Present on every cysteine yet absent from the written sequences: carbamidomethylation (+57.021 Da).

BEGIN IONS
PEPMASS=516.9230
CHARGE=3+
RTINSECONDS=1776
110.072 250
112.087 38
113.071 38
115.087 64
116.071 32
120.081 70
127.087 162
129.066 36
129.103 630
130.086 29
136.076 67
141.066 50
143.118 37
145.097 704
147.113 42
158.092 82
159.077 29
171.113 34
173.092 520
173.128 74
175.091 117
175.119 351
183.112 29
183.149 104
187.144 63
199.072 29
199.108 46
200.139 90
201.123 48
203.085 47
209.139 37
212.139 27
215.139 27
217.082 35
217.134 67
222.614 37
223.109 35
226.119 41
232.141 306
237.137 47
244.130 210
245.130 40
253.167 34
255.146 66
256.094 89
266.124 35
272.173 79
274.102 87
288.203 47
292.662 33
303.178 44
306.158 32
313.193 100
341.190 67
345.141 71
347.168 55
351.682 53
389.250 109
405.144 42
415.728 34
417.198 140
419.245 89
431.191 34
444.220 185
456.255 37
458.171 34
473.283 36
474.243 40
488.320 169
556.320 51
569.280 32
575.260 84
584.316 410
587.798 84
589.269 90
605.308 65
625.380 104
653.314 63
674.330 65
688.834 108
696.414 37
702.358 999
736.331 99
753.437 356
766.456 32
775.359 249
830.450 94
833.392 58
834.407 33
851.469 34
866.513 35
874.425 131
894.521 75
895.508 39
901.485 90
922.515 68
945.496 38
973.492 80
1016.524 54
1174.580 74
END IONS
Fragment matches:
* 175.119 = y1 +R
* 272.173 = y2 +P
* 419.245 = y3 +F
* 605.308 = y5 +GE
* 702.358 = y6 +P
* 351.682 = y6²⁺
* 830.450 = y7 +K
* 415.728 = y7²⁺
* 901.485 = y8 +A
* 1016.524 = y9 +D
* 1174.580 = y11 +GT
* 587.798 = y11²⁺
* 653.314 = y12²⁺ +M
* 688.834 = y13²⁺ +A
* 173.092 = b2 +TA
* 244.130 = b3 +A
* 158.092 = y1-NH3
* 255.146 = y2-NH3
* 226.119 = b3-H2O
* 145.097 = a2
* 256.094 = GTD-H2O internal
* 274.102 = GTD internal
* 345.141 = GTDA internal
* 405.144 = MGTD internal
* 431.191 = PGEF internal
* 112.087 = immonium R-NH3
* 120.081 = immonium F
First choice: TAAMGTDAKPGEFPR 99%
Calculated monoisotopic mass: 1547.7402 Da
Cleavages seen: 11 of 14
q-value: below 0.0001
Order taken from the database: T1-A2, G5-T6, G11-E12

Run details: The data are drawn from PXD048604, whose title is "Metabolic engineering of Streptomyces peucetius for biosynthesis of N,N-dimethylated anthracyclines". Source species: Streptomyces peucetius subsp. caesius. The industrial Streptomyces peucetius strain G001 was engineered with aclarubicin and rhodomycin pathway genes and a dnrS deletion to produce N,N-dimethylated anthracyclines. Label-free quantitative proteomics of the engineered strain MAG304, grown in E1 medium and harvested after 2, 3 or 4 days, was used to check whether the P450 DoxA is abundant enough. Digestion enzyme: trypsin. Instrument used: Q Exactive HF. Fragmentation used: HCD.